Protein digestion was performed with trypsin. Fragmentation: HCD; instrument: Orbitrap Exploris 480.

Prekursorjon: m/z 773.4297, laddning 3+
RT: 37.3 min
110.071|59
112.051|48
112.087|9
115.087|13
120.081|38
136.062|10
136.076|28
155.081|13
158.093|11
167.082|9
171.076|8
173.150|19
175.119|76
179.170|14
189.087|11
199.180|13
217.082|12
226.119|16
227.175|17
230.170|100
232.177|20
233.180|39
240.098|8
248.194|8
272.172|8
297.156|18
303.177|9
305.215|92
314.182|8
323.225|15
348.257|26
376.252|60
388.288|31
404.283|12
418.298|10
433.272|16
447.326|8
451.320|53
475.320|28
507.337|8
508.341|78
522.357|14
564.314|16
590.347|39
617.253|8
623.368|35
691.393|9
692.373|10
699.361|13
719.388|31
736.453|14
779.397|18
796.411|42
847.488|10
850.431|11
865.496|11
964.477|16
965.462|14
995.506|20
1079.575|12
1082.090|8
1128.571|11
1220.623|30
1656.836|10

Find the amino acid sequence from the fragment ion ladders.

The precursor, m/z 773.4297 with charge state 3+, has neutral mass 2317.267 Da.

y ions read from the C-terminal end; the starting point is water plus a proton (19.018):
y1 451.320: +432.302 = K(+304.21)
y2 508.341: +57.021 = G
y3 623.368: +115.027 = possibly D
y4 736.453: +113.085 = L/I
y5 865.496: +129.043 = E
What is left from the last y ion to MH+: 1452.78 = residues not identified by this step

b series, N-terminal residue first, counted from a proton (1.007):
b1 376.252: +375.245 = A with the terminal +304.21
b2 475.320: +99.068 = V
b3 590.347: +115.027 = D
b4 719.388: +129.041 = E
b5 850.431: +131.043 = M
b6 964.477: +114.046 = N

b 964.477 plus y 865.496 differs from the neutral mass plus two protons by 489.31 = possibly G + K(+304.21)

That gives (+304.21)-AVDEMN{489.31}EL{115.027}GK(+304.21); these steps do not settle the rest. Mass does not tell L from I, so L stands for either.

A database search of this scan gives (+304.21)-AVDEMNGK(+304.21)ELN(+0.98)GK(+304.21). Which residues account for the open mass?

489.31: GK(+304.21), 489.324 by calculation
115.027: N(+0.98), 115.027 by calculation
Whole peptide: calculated 2317.277 Da, measured 2317.267.

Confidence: 99%
Peaks accounted for:
m/z 305.215: whole tag
m/z 348.257: a1
m/z 376.252: b1
m/z 447.326: a2
m/z 451.320: y1
m/z 475.320: b2
m/z 508.341: y2
m/z 590.347: b3
m/z 623.368: y3
m/z 691.393: a4
m/z 719.388: b4
m/z 736.453: y4
m/z 847.488: y5-H2O
m/z 850.431: b5
m/z 865.496: y5
m/z 964.477: b6